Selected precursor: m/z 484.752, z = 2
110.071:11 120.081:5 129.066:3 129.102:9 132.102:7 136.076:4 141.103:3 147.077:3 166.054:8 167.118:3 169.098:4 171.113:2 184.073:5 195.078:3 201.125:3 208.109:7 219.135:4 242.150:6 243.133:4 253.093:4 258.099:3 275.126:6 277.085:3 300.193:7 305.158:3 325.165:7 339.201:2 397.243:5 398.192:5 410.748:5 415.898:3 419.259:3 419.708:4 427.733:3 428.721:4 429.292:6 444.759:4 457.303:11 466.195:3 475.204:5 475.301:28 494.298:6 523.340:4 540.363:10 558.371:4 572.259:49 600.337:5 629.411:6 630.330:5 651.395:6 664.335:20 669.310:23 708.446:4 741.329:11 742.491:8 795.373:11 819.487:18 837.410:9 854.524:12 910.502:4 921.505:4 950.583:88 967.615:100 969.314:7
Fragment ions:
- y_1 +L, 132.10
- y_3 +PA, 300.19
- y_4 +P, 397.24
- y_5 +P, 494.30
- b_2 +HH, 275.13
- b_4 +AE, 475.20
- b_5 +P, 572.26
- b_6 +P, 669.31
- b_8 +PA, 837.41
- imm(H), 110.07
Match: HHAEPPPAL
Estimated probability: 0.99
Modifications: none
Calculated mass: 967.4876 Da
Intensity explained: 20%
Bonds covered: 5 of 8
Source protein: Zinc finger protein 319 (ZNF319, Q9P2F9)
Location: 23-31
Observed mass: 967.489 Da
Residues whose order the peaks leave open: A3-E4, P7-A8

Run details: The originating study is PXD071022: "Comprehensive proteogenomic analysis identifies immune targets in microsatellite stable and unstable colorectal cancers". Taxon: Homo sapiens. No protease was used to prepare these peptides. Spectra from Orbitrap Ascend.